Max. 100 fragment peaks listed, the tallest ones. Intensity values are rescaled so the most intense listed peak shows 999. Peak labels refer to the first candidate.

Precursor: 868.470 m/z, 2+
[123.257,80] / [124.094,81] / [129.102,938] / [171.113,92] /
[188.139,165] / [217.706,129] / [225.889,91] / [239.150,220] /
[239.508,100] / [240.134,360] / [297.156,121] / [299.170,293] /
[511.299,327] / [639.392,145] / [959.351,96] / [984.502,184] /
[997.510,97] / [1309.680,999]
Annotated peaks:
511.30: y5
639.39: y6
984.50: y9
1309.68: y12
171.11: b2
299.17: b3
Potential peptides:
- LGQKPVESEEKPARPA, 90%
Mods: none | Calculated mass: 1734.9264 Da | Bonds covered: 6 of 15 | Measured neutral mass: 1734.925 Da | Order not shown by the fragments: L1-G2, P5-E7, S8-E10, P12-A16

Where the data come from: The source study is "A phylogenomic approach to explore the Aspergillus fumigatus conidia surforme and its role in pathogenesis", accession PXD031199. The sample: material: conidial surface peptides (trypsin shaving); medium: potato dextrose agar. Digestion was done with trypsin. Run on Q Exactive HF.